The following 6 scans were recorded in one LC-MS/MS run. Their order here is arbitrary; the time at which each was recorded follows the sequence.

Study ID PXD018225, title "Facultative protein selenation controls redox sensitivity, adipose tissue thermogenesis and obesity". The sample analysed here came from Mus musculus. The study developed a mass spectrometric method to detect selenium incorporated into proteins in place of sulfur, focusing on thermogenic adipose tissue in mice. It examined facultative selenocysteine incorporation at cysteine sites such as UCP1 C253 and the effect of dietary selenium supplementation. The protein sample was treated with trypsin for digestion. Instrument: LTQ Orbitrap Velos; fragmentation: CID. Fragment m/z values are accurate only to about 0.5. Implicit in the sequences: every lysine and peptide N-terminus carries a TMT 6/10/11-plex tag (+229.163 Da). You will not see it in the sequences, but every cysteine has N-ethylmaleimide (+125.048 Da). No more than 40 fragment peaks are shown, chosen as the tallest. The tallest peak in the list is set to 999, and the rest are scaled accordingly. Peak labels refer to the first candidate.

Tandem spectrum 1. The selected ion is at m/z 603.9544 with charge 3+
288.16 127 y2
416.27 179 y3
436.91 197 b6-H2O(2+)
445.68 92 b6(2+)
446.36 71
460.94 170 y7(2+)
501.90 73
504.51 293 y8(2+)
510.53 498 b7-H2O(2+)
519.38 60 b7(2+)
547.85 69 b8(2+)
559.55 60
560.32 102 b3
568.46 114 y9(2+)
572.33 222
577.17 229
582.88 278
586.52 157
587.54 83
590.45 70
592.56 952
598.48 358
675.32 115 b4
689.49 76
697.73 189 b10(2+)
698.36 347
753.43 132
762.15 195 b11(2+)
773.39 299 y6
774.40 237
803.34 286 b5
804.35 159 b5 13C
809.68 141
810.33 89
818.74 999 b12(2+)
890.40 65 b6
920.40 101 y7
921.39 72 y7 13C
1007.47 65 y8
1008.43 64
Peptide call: SNEDQSM(ox)GNWQIR
Confidence: 99%
RT (min): 20.8

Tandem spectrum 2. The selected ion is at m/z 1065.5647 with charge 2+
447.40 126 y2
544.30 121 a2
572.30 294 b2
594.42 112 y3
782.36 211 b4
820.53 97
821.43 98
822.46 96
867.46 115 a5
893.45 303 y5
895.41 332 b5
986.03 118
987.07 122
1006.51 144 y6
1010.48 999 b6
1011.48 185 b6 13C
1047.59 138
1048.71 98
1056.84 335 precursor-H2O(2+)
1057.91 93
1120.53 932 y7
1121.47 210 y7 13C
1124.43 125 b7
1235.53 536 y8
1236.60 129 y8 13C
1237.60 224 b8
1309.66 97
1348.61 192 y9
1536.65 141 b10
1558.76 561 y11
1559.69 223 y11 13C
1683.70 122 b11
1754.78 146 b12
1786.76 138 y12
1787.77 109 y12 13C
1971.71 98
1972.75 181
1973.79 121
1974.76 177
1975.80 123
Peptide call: NCPLIDNICAFAK
Confidence: 99%
RT (min): 138.5

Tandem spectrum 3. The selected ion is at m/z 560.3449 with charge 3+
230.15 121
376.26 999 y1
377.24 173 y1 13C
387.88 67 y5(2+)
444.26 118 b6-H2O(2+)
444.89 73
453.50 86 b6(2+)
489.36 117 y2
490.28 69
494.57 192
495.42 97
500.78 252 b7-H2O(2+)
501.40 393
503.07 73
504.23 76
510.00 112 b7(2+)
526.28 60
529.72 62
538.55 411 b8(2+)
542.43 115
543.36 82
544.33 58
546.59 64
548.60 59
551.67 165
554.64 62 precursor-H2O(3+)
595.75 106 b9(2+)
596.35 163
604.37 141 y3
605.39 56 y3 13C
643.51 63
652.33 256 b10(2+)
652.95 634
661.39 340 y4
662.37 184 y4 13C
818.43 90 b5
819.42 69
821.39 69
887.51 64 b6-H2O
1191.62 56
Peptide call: TFLNISLGDIK
Confidence: 99%
RT (min): 103.5

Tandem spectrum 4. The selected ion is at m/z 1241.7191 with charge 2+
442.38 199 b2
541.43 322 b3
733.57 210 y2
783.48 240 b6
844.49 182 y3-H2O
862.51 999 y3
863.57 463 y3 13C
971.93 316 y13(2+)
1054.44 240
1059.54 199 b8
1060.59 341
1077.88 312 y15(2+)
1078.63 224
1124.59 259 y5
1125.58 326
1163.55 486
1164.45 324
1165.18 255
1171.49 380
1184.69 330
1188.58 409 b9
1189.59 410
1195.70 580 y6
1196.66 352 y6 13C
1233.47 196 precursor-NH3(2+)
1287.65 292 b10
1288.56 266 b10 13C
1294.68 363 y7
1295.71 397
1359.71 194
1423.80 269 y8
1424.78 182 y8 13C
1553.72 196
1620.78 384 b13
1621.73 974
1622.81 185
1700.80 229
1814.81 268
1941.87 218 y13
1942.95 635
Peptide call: VLVGANFEEVAFDEKK
Confidence: 99%
RT (min): 79.7

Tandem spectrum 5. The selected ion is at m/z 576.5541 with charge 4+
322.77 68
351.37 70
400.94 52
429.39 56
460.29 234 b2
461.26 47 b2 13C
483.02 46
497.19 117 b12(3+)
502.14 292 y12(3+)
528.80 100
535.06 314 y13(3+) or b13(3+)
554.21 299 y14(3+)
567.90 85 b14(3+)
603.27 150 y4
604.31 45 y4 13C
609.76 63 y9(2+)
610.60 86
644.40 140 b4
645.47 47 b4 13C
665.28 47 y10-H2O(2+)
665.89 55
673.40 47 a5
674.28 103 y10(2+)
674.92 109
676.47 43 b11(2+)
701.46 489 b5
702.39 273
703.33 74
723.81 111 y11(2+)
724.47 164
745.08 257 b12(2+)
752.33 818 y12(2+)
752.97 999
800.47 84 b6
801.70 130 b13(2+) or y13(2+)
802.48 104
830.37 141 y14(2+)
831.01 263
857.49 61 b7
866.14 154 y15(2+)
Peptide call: MVLAGVGVEHEHLVECAR
Confidence: 99%
RT (min): 48.8

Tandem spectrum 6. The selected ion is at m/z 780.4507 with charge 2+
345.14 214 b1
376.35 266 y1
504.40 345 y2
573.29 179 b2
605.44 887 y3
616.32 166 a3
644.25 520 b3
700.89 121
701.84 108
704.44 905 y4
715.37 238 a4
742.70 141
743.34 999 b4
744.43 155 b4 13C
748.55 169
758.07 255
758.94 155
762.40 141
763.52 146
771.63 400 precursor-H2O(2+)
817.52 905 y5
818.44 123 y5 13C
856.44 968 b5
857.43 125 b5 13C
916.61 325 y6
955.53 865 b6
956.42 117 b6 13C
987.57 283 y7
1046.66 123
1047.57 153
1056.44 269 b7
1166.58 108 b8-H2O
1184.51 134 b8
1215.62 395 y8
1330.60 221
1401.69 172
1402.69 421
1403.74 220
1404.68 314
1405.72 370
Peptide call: DCAVIVTQK
Confidence: 99%
RT (min): 44.6